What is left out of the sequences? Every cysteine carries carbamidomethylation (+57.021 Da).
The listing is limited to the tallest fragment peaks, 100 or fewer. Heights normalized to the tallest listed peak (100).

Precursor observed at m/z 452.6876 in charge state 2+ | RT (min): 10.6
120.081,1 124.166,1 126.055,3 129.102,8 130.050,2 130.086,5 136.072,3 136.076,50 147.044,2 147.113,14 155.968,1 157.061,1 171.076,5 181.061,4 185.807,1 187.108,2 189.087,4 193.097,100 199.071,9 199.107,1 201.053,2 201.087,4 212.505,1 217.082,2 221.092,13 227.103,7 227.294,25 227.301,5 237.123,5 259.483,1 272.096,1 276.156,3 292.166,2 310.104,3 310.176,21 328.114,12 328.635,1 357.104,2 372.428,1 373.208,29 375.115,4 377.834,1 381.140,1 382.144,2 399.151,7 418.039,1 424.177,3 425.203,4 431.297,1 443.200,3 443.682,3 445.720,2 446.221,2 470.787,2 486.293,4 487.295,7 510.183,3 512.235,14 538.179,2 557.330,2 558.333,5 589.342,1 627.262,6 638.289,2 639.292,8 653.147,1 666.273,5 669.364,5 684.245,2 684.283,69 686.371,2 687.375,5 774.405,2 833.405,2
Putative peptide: GYGN(deam)SDYK [secure]
PTMs: deamidation on N4
Monoisotopic mass: 903.3610 Da
Explained intensity: 59%
Backbone bonds with an ion: 7 of 7
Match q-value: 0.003
From protein: Complement C5 (C5, P01031)
Organism: Homo sapiens
Observed mass: 903.361 Da
Peak labels: 147.113 y(1) +K; 310.176 y(2) +Y; 425.203 y(3) +D; 512.235 y(4) +S; 627.262 y(5) +N(deam); 684.283 y(6) +G; 424.177 y(7)++ +Y; 221.092 b(2) +GY; 129.102 y(1)-H2O; 130.086 y(1)-NH3; 292.166 y(2)-H2O; 666.273 y(6)-H2O; 193.097 a(2); 443.682 prec-H2O++; 375.115 int. GN(deam)SD; 136.076 Imm-Y

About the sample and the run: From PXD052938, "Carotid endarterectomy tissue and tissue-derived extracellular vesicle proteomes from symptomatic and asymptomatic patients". The sample was prepared from Homo sapiens. The peptides come from proteins digested with trypsin. Instrument = Orbitrap Exploris 480; fragmentation = HCD.